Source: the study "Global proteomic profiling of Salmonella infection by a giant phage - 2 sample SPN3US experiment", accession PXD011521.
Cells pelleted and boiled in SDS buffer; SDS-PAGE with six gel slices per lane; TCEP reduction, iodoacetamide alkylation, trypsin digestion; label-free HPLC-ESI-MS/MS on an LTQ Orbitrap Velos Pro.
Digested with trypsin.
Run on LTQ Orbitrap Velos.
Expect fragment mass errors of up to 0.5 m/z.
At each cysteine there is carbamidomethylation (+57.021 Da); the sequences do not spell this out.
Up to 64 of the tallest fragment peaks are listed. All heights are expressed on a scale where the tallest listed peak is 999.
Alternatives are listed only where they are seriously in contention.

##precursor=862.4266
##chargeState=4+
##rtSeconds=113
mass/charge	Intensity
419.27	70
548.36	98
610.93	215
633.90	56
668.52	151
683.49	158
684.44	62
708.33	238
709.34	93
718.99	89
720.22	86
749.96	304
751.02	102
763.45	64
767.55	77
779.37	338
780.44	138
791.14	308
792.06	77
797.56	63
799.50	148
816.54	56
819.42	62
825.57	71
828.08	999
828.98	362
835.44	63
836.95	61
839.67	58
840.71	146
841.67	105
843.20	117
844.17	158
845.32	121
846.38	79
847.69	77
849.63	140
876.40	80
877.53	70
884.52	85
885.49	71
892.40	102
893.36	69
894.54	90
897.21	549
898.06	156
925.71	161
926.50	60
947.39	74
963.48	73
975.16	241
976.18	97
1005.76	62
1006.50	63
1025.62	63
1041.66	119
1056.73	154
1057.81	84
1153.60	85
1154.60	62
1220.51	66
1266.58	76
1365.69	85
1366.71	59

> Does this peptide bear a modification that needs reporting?
Modifications to report: none.

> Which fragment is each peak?
419.27 (y3 +PFR), 548.36 (y4 +E), 708.33 (y5 +C), 779.37 (y6 +A), 892.40 (y7 +I), 963.48 (y8 +A), 1220.51 (y10 +PC), 610.93 (y10++), 668.52 (y11++ +D), 749.96 (y12++ +Y), 799.50 (y13++ +V), 828.08 (y14++ +G), 1041.66 (y18++), 1025.62 (b10), 1153.60 (b11 +Q), 1266.58 (b12 +L), 1365.69 (b13 +V), 683.49 (b13++), 718.99 (b14++ +A), 840.71 (b16++ +DQ), 897.21 (b17++ +L), 925.71 (b18++ +G), 975.16 (b19++ +V), 1056.73 (b20++ +Y), 894.54 (b9-H2O), 767.55 (b15-H2O++), 884.52 (y15++ or a9), 709.34 (y5 M+1), 780.44 (y6 M+1), 893.36 (y7 M+1), 1154.60 (b11 M+1), 1366.71 (b13 M+1)

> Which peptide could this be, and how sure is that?
IVPAATEETLQLVADQLGVYDPCAIACEPFR 99%

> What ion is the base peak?
m/z 828.08 is due to y14++, that is, the last 14 residues (GVYDPCAIACEPFR), charge 2+.

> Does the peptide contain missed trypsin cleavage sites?
No, none.